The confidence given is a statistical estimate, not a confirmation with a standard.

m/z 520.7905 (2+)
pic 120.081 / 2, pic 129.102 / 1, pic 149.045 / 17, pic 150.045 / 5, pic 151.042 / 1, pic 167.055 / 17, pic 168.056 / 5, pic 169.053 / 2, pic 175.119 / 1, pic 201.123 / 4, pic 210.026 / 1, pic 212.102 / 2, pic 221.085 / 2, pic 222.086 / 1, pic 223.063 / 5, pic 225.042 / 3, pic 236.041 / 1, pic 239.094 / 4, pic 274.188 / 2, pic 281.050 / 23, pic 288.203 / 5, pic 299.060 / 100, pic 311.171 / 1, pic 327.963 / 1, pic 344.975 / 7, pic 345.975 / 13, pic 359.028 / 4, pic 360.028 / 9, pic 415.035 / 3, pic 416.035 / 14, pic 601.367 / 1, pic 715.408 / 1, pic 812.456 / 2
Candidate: DLPNVVDIR
Confidence: 0.90
Mods: none
Molecular formula: C45H77N13O15
Calculated monoisotopic mass: 1039.5662 Da
Error: +0.2 ppm
Intensity explained: 6%
Backbone bonds with an ion: 5 of 8
Observed mass: 1039.566 Da
Fragment ions: y1 175.119 | a2 201.123 | y2 288.203 | y5 601.367 | y6 715.408 | y7 812.456

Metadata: Digestion of the proteins employed trypsin. Acquisition was done on Orbitrap Fusion. The peak lists were processed by MaxQuant, which moves fragments of known charge to their 1+ m/z.